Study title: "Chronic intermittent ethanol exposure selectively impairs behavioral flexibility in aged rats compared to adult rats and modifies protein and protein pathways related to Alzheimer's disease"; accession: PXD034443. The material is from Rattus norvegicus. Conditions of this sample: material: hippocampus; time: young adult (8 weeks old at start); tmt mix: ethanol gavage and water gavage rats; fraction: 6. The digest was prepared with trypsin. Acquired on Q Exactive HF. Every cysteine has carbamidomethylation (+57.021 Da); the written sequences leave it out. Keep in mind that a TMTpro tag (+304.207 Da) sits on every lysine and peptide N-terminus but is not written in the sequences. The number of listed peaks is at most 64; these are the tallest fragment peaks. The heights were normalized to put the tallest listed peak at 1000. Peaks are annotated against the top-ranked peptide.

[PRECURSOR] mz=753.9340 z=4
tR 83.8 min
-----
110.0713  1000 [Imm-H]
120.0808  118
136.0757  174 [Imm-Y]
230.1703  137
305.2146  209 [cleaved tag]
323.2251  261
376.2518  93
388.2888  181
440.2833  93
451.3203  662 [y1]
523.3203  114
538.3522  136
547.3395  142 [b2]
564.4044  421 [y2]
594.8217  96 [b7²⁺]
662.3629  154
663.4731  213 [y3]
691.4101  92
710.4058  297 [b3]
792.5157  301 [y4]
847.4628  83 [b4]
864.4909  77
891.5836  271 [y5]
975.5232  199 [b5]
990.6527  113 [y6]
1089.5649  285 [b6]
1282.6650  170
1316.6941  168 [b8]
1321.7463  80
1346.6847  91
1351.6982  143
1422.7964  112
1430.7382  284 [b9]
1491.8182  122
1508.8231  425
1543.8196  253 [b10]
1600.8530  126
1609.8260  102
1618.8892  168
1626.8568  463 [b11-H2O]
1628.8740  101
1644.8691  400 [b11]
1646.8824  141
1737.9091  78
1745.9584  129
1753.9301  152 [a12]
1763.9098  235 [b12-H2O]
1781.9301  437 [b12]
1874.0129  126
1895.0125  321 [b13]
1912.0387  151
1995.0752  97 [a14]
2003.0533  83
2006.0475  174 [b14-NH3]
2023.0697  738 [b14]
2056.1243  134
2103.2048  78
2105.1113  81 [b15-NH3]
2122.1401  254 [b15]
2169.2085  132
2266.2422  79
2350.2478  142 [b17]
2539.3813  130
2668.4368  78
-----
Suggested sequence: EIYHQNVQNLTHLQVVEVLK
Estimated probability: 99%
Alternative assignments: -
Formula: C124[13C]14H224N32[15N]4O38; Monoisotopic mass: 3011.7053 Da; Observed mass: 3011.707 Da